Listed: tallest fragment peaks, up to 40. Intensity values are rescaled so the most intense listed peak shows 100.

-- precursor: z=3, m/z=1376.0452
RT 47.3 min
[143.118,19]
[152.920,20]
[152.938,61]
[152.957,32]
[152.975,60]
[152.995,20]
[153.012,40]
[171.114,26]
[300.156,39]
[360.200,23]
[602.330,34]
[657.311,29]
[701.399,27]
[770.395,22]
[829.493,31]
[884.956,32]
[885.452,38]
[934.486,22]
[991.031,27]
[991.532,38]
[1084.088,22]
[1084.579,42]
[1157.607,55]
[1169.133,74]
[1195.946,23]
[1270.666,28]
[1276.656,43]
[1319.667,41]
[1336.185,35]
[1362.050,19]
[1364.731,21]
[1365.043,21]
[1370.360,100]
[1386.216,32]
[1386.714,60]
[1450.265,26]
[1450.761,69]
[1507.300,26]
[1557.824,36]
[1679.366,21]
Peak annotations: 360.200 [y3]; 602.330 [y5]; 701.399 [y6]; 829.493 [y7]; 884.956 [y15++]; 934.486 [y16++]; 991.031 [y17++]; 1084.088 [y19++]; 1169.133 [y21++]; 1386.216 [y25++]; 1450.265 [y26++]; 171.114 [b2]; 300.156 [b3]; 657.311 [b6]; 770.395 [b7]; 143.118 [a2]; 1370.360 [precursor-NH3+++]; 885.452 [y15++ isotope]; 991.532 [y17++ isotope]; 1386.714 [y25++ isotope]; 1450.761 [y26++ isotope]
Putative IDs: {"AVELEDLNETIKTMSDGISVLVNQSSEEHKKVLENAR": 0.90}
Modified residues: none
Chemical formula: C174H293N49O64S
Theoretical neutral mass: 4125.0900 Da
Mass error: +5.8 ppm
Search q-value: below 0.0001
Protein: Phosphoserine phosphatase (MMP0542, Q6LZT1)
Residues: 130-166
Neutral mass: 4125.114 Da

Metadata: Species in the dataset: Nitratidesulfovibrio vulgaris str. Hildenborough and Methanococcus maripaludis S2. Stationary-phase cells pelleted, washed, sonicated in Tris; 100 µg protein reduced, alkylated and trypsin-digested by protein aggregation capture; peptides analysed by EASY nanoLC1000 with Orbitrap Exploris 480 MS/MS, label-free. Recorded for this sample: treatment: monoculture; material: whole cells; medium: CCMA medium, anaerobic, 37 °C; time: stationary phase. Enzymatic digestion was performed using trypsin. Instrument: Orbitrap Exploris 480 (fragmentation by HCD).